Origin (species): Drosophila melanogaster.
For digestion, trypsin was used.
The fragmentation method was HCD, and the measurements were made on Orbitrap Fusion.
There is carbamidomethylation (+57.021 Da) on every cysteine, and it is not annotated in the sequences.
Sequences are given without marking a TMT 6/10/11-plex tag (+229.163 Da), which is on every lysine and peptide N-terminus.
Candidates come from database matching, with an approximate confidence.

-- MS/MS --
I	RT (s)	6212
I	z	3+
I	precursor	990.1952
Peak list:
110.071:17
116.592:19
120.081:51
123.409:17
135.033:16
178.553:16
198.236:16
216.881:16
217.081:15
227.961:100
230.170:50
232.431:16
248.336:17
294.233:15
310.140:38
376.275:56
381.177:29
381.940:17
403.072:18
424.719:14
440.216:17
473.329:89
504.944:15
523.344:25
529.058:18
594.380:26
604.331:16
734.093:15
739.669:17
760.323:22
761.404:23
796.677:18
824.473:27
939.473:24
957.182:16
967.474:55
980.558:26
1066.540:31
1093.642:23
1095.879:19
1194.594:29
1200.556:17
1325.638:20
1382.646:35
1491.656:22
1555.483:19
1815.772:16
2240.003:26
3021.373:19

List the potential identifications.
STWFSEVQMGPPDAILGVTEAFK [90%]

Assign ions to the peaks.
- imm. F, 120.081
- cleaved tag, 230.170
- PPD internal, 310.140
- y1, 376.275
- PPDA internal, 381.177
- y2, 523.344
- y3, 594.380
- b3, 604.331
- y5, 824.473
- a6, 939.473
- b6, 967.474
- y7, 980.558
- b7, 1066.540
- y8, 1093.642
- b8, 1194.594
- b9, 1325.638
- b10, 1382.646

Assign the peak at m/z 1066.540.
What appears at m/z 1066.540 is b7, namely the first 7 residues (STWFSEV), charge 1+.

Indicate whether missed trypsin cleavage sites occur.
No, none.

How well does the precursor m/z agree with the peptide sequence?
Since the calculated m/z is 990.1892, the error works out to +6.1 ppm.